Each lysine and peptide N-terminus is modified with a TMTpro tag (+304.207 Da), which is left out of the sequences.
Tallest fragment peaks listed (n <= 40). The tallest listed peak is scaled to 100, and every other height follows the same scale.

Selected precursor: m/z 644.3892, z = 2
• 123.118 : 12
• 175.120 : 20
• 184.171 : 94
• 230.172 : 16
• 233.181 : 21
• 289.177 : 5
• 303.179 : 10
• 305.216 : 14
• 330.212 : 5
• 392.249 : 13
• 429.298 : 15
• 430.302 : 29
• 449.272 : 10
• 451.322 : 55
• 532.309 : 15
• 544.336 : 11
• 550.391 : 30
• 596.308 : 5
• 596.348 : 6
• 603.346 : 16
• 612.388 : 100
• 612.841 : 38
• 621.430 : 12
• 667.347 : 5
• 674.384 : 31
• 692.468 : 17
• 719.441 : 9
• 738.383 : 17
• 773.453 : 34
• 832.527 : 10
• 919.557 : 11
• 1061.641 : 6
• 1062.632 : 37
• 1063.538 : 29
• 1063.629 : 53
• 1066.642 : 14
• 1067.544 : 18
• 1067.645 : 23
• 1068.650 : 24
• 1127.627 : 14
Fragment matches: 451.32 = y(1); 550.39 = y(2); 621.43 = y(3); 692.47 = y(4); 392.25 = b(1); 449.27 = b(2); 596.31 = b(3); 667.35 = b(4); 738.38 = b(5); 832.53 = y(6)-CH4SO; 532.31 = b(3)-CH4SO; 603.35 = b(4)-CH4SO; 674.38 = b(5)-CH4SO; 773.45 = b(6)-CH4SO; 612.39 = parent-CH4SO++; 305.22 = tag ion
Candidate sequences:
1. SGM(+15.99)AAVK (very strong, 99%)
Precursor error: +9.7 ppm
Explained intensity: 42%
Backbone bonds with an ion: 6 of 6
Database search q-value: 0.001
Source protein: DnaJ homolog subfamily C member 10 (Dnajc10, Q9DC23)
Protein positions: 209-215
Taxon: Mus musculus

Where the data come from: Sample from Mus musculus. The protease here was trypsin. Fragmentation by HCD; spectra measured on Q Exactive HF.